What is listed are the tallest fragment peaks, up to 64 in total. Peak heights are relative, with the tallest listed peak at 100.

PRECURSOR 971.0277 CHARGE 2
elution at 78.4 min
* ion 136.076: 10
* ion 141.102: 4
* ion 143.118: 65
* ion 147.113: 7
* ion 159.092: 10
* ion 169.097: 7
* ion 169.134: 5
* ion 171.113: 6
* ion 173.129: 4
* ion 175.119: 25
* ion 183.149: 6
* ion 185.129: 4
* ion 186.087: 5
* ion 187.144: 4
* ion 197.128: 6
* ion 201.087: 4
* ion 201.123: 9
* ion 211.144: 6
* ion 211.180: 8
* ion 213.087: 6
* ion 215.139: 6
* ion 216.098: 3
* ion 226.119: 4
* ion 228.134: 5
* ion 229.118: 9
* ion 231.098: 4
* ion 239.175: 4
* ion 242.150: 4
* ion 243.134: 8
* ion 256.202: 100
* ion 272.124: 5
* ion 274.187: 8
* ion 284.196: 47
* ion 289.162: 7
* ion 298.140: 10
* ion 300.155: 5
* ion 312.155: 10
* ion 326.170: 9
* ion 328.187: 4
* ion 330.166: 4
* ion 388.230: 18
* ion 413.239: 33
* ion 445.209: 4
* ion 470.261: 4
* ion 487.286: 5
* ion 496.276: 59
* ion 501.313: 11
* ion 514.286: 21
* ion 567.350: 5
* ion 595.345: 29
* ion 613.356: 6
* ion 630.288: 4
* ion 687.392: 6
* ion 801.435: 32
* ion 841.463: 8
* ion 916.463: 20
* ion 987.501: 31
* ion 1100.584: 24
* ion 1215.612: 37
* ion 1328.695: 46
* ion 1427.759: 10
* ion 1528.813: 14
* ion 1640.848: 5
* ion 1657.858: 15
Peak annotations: y(1) +R (175.119), y(2) +V (274.187), y(3) +N (388.230), y(4) +L (501.313), y(5) +W (687.392), y(6) +N (801.435), y(7) +D (916.463), y(8) +A (987.501), y(9) +L (1100.584), y(10) +D (1215.612), y(11) +L (1328.695), y(12) +V (1427.759), y(13) +T (1528.813), y(14) +E (1657.858), b(1) +(cam)-L (171.113), b(2) +L (284.196), b(3) +E (413.239), b(4) +T (514.286), b(5) +V (613.356), b(7) +LD (841.463), b(4)-H2O (496.276), b(5)-H2O (595.345), a(1) (143.118), a(2) (256.202), internal TV-CO (173.129), internal LA (185.129), internal TV (201.123), internal ET-H2O (213.087), internal LE-CO (215.139), internal LN (228.134), internal LD (229.118), internal ET (231.098), internal LE (243.134), internal DLA (300.155), internal ETV-H2O (312.155), internal VLD (328.187), internal ETV (330.166), Imm-W (159.092)
Putative peptide: (cam)-LLETVLDLADNWLNVR
Confidence: highly likely
Alternatives: nothing close
Elemental formula: C87H141N23O27
Theoretical neutral mass: 1940.0367 Da
Matched intensity: 84%
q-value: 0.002
Protein: Acetyltransferase (VSAL_II0846, B6ESB3)
Location: 102-117
Organism: Aliivibrio salmonicida
Precursor neutral mass: 1940.041 Da
Order not shown by the fragments: none

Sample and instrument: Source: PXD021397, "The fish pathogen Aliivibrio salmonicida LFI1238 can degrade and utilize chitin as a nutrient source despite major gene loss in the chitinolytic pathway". Organism: Aliivibrio salmonicida LFI1238. The study tests whether the fish pathogen Aliivibrio salmonicida LFI1238 can degrade and use chitin despite gene decay in its chitinolytic pathway. Proteomics was done on cultures grown on beta-chitin as the sole carbon source, split into supernatant, cell pellet and substrate-bound fractions, to detect the chitinase and lytic polysaccharide monooxygenases. Sample conditions: strain: LFI1238; medium: minimal medium with 1% beta-chitin as sole carbon source; time: mid-exponential phase. enzyme=trypsin. Mass spectrometer Q Exactive, fragmentation HCD.